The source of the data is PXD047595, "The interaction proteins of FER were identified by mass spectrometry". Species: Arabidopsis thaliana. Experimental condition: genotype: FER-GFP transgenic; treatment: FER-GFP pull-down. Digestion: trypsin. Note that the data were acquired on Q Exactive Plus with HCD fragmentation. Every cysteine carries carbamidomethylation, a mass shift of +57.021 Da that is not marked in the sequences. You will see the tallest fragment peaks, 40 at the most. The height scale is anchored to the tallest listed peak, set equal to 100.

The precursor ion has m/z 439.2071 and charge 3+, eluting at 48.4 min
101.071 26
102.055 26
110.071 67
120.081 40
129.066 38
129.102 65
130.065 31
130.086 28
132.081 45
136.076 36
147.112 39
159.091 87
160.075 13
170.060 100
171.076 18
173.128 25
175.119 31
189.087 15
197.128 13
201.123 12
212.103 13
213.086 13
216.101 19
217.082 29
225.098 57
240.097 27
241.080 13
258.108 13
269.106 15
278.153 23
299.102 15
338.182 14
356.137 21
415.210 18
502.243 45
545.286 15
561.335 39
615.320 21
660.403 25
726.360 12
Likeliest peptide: WEQEQISHMK
Confidence: almost certain
Other possibilities: -
Mods: none
Formula: C57H86N16O18S
Calculated monoisotopic mass: 1314.6027 Da
Explained intensity: 41%
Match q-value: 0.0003
Protein match: ABC transporter F family member 1 (ABCF1, Q9FJH6)
Order not fixed by the main ion series: W1-Q5
Annotated peaks: 101.071 = imm. Q, 102.055 = imm. E, 110.071 = imm. H, 129.102 = y1-H2O, 130.086 = y1-NH3, 147.112 = y1, 159.091 = imm. W, 278.153 = y2, 338.182 = int. ISH, 356.137 = int. SHM, 415.210 = y3, 502.243 = y4, 615.320 = y5, 726.360 = y6-NH3